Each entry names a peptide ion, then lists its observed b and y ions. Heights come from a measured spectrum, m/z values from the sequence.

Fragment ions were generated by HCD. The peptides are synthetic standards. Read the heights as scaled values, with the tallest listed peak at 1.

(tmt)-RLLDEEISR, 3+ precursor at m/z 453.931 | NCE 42
	picco 175.119: 0.58 (y1)
	picco 193.639: 0.35 (b1(2+))
	picco 250.181: 0.08 (b2(2+))
	picco 262.151: 0.36 (y2)
	picco 306.723: 0.09 (b3(2+))
	picco 364.237: 1.00 (b4(2+))
	picco 375.235: 0.46 (y3)
	picco 386.271: 0.08 (b1)
	picco 428.758: 0.33 (b5(2+))
	picco 493.279: 0.41 (b6(2+))
	picco 504.278: 0.32 (y4)
	picco 593.337: 0.04 (b8(2+))
	picco 612.439: 0.04 (b3)
	picco 633.320: 0.44 (y5)
	picco 727.466: 0.08 (b4)
	picco 748.347: 0.25 (y6)
	picco 856.509: 0.05 (b5)
	picco 861.431: 0.12 (y7)
	picco 974.515: 0.05 (y8)
	picco 985.552: 0.12 (b6)

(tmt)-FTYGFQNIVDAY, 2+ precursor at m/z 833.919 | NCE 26
	picco 182.081: 0.12 (y1)
	picco 253.118: 0.11 (y2)
	picco 368.145: 0.04 (y3)
	picco 377.239: 0.03 (b1)
	picco 467.214: 0.05 (y4)
	picco 478.286: 0.06 (b2)
	picco 580.298: 0.01 (y5)
	picco 641.350: 0.14 (b3)
	picco 698.371: 0.30 (b4)
	picco 845.440: 0.48 (b5)
	picco 973.498: 0.50 (b6)
	picco 1087.541: 1.00 (b7)
	picco 1200.625: 0.47 (b8)
	picco 1299.693: 0.22 (b9)
	picco 1414.720: 0.10 (b10)
	picco 1485.758: 0.02 (b11)

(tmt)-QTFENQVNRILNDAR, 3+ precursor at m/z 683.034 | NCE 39
	picco 120.081: 0.04 (immonium F)
	picco 175.119: 0.16 (y1)
	picco 246.156: 1.00 (y2)
	picco 358.229: 0.08 (b1)
	picco 361.183: 0.01 (y3)
	picco 459.276: 0.06 (b2)
	picco 475.226: 0.02 (y4)
	picco 588.310: 0.03 (y5)
	picco 606.345: 0.04 (b3)
	picco 656.858: 0.03 (y11(2+))
	picco 673.854: 0.03 (b9(2+))
	picco 701.394: 0.02 (y6)
	picco 730.396: 0.01 (b10(2+))
	picco 735.387: 0.05 (b4)
	picco 786.938: 0.01 (b11(2+))
	picco 843.960: 0.02 (b12(2+))
	picco 845.437: 0.02 (y14(2+))
	picco 849.430: 0.03 (b5)
	picco 901.473: 0.16 (b13(2+))
	picco 936.992: 0.02 (b14(2+))
	picco 977.489: 0.02 (b6)

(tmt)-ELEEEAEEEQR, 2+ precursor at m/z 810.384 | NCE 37
	picco 175.119: 0.89 (y1)
	picco 303.178: 0.76 (y2)
	picco 359.213: 1.00 (b1)
	picco 432.220: 0.40 (y3)
	picco 472.297: 0.41 (b2)
	picco 561.263: 0.43 (y4)
	picco 601.339: 0.61 (b3)
	picco 690.305: 0.09 (y5)
	picco 730.382: 0.59 (b4)
	picco 761.342: 0.47 (y6)
	picco 859.425: 0.87 (b5)
	picco 890.385: 0.30 (y7)
	picco 930.462: 0.54 (b6)
	picco 1019.428: 0.33 (y8)
	picco 1059.504: 0.54 (b7)
	picco 1148.470: 0.26 (y9)
	picco 1188.547: 0.34 (b8)
	picco 1261.554: 0.43 (y10)
	picco 1317.589: 0.19 (b9)
	picco 1445.648: 0.20 (b10)

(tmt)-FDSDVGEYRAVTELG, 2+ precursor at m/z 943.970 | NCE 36
	picco 189.123: 0.08 (y2)
	picco 377.239: 0.25 (b1)
	picco 492.266: 0.78 (b2)
	picco 579.298: 0.10 (b3)
	picco 597.312: 0.05 (y11(2+))
	picco 649.814: 0.25 (b9(2+))
	picco 685.333: 0.04 (b10(2+))
	picco 694.325: 1.00 (b4)
	picco 734.867: 0.06 (b11(2+))
	picco 745.420: 0.07 (y7)
	picco 785.391: 0.08 (b12(2+))
	picco 793.393: 0.30 (b5)
	picco 849.912: 0.47 (b13(2+))
	picco 850.414: 0.47 (b6)
	picco 906.454: 0.13 (b14(2+))
	picco 908.484: 0.58 (y8)
	picco 979.457: 0.65 (b7)
	picco 1094.548: 0.15 (y10)
	picco 1142.520: 0.10 (b8)
	picco 1193.616: 0.70 (y11)
	picco 1308.643: 0.06 (y12)
	picco 1395.675: 0.37 (y13)
	picco 1510.702: 0.14 (y14)

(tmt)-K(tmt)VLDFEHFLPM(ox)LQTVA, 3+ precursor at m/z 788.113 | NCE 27
	picco 189.123: 0.05 (y2)
	picco 290.171: 0.04 (y3)
	picco 418.230: 0.04 (y4)
	picco 457.807: 0.05 (b4(2+))
	picco 595.863: 0.04 (b6(2+))
	picco 664.392: 0.16 (b7(2+))
	picco 737.927: 0.35 (b8(2+))
	picco 775.402: 0.09 (y7)
	picco 794.469: 1.00 (b9(2+))
	picco 842.995: 0.02 (b10(2+))
	picco 916.513: 0.13 (b11(2+))
	picco 973.055: 0.15 (b12(2+))
	picco 1037.084: 0.11 (b13(2+))
	picco 1087.608: 0.04 (b14(2+))

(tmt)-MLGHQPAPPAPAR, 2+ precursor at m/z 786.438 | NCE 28
	picco 175.119: 0.15 (y1)
	picco 343.209: 0.15 (y3)
	picco 361.211: 0.41 (b1)
	picco 474.295: 0.28 (b2)
	picco 531.316: 0.24 (b3)
	picco 608.352: 0.47 (y6)
	picco 668.375: 0.30 (b4)
	picco 776.441: 1.00 (y8)
	picco 796.434: 0.80 (b5)
	picco 904.500: 0.26 (y9)
	picco 964.524: 0.39 (b7)
	picco 1041.559: 0.13 (y10)
	picco 1098.580: 0.26 (y11)
	picco 1211.664: 0.22 (y12)
	picco 1229.666: 0.10 (b10)
	picco 1397.756: 0.08 (b12)

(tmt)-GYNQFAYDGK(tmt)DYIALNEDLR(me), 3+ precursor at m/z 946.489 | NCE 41
	picco 189.135: 0.33 (y1)
	picco 287.192: 0.16 (b1)
	picco 302.219: 1.00 (y2)
	picco 417.246: 0.06 (y3)
	picco 450.255: 0.10 (b2)
	picco 546.288: 0.02 (y4)
	picco 564.298: 0.15 (b3)
	picco 660.331: 0.02 (y5)
	picco 692.357: 0.18 (b4)
	picco 773.415: 0.03 (y6)
	picco 825.457: 0.05 (y12(2+))
	picco 839.425: 0.09 (b5)
	picco 844.452: 0.04 (y7)
	picco 859.433: 0.10 (b11(2+))
	picco 910.462: 0.07 (b6)
	picco 940.965: 0.02 (b12(2+))
	picco 957.536: 0.02 (y8)
	picco 997.507: 0.02 (b13(2+))
	picco 1033.025: 0.01 (b14(2+))
	picco 1073.525: 0.02 (b7)
	picco 1120.600: 0.07 (y9)
	picco 1188.552: 0.06 (b8)
	picco 1235.627: 0.02 (y10)

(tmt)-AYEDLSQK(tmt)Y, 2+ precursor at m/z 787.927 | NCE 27
	picco 301.207: 0.25 (b1)
	picco 593.313: 0.25 (b3)
	picco 697.390: 1.00 (b8(2+))
	picco 708.340: 1.00 (b4)
	picco 754.430: 0.25 (y4)
	picco 867.514: 0.75 (y5)
	picco 1274.647: 0.25 (y8)

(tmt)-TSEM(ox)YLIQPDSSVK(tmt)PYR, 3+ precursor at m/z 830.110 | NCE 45
	picco 175.119: 0.27 (y1)
	picco 331.218: 0.27 (b1)
	picco 338.182: 0.02 (y2)
	picco 396.750: 0.02 (y4(2+))
	picco 418.250: 0.24 (b2)
	picco 435.235: 0.27 (y3)
	picco 446.284: 0.02 (y5(2+))
	picco 489.800: 0.02 (y6(2+))
	picco 533.316: 0.16 (y7(2+))
	picco 547.292: 1.00 (b3)
	picco 639.356: 0.06 (y9(2+))
	picco 694.328: 0.36 (b4)
	picco 703.385: 0.01 (y10(2+))
	picco 792.493: 0.03 (y4)
	picco 816.470: 0.02 (y12(2+))
	picco 857.391: 0.13 (b5)
	picco 970.475: 0.03 (b6)
	picco 978.593: 0.02 (y6)
	picco 1065.625: 0.14 (y7)
	picco 1180.652: 0.02 (y8)
	picco 1277.705: 0.12 (y9)